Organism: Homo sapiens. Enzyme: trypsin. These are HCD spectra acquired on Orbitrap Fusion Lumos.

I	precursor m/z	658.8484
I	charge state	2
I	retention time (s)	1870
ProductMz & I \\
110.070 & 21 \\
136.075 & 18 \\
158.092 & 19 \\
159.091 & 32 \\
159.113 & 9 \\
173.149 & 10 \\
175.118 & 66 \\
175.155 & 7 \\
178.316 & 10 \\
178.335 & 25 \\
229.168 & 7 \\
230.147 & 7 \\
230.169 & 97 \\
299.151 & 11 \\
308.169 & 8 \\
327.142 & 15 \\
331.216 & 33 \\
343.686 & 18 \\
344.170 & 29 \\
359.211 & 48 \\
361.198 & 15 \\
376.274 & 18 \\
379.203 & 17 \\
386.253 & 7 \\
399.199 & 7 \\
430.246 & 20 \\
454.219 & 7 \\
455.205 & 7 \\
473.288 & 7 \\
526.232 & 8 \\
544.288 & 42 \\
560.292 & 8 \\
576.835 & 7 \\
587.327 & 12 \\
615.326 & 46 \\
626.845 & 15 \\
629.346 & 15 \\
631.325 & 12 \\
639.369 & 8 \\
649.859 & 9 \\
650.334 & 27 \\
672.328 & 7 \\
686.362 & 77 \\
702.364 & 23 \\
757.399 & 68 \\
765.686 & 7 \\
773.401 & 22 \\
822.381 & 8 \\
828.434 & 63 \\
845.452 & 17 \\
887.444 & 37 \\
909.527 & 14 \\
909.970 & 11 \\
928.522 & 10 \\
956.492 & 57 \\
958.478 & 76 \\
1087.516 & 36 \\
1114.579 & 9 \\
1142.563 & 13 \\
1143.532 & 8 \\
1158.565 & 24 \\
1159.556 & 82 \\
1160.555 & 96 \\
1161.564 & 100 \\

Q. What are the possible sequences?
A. [TMT6plex]-EANAAAAQWR (99%)

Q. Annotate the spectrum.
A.
158.092 → y(1)-NH3
159.091 → imm W
175.118 → y(1)
230.169 → cleaved tag
331.216 → a(1)
344.170 → y(2)-NH3
359.211 → b(1)
361.198 → y(2)
430.246 → b(2)
544.288 → b(3)
560.292 → y(4)
587.327 → a(4)
615.326 → b(4)
631.325 → y(5)
650.334 → precursor-NH3++
686.362 → b(5)
702.364 → y(6)
757.399 → b(6)
773.401 → y(7)
828.434 → b(7)
887.444 → y(8)
956.492 → b(8)
958.478 → y(9)
1114.579 → a(9)
1142.563 → b(9)

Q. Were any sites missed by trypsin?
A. Zero missed sites.